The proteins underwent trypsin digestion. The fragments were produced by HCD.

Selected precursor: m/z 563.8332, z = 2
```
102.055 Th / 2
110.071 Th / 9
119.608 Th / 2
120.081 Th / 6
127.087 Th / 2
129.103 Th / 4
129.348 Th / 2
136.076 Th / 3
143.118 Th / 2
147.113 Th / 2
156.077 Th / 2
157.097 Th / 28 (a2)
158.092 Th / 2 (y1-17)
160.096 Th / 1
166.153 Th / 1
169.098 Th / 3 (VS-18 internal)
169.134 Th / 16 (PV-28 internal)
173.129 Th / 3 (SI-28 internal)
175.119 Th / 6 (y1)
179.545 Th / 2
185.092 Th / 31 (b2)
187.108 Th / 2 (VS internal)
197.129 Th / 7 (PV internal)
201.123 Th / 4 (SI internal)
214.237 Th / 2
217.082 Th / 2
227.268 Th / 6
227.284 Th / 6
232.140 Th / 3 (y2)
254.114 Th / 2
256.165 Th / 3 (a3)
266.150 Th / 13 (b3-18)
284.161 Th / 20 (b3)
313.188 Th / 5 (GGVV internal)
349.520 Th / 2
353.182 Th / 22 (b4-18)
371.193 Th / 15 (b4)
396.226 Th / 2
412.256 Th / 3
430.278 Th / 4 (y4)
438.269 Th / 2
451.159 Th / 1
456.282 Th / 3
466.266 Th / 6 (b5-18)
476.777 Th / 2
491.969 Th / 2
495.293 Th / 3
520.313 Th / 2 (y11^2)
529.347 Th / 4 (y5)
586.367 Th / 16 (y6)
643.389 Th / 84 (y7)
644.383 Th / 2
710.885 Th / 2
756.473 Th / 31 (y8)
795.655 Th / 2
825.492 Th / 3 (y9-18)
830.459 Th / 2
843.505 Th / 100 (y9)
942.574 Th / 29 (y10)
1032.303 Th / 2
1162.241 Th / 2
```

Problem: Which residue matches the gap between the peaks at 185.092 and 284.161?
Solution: The peaks are 99.069 apart, matching valine (V) with residue mass 99.068.

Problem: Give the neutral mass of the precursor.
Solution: M = (m/z − 1.00728) × 2 = 1125.652 Da.

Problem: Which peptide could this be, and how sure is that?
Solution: SPVSIGGVVVGR - 99%

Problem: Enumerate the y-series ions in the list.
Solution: y1, y2, y4, y5, y6, y7, y8, y9, y10 and y11.

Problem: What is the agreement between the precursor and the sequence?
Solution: The calculated value is m/z 563.8326, and the resulting error is +1.1 ppm.

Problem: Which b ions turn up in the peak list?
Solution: b2, b3 and b4.

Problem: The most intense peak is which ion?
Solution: You are looking at y9 at m/z 843.505, which corresponds to the last 9 residues (SIGGVVVGR), charge 1+.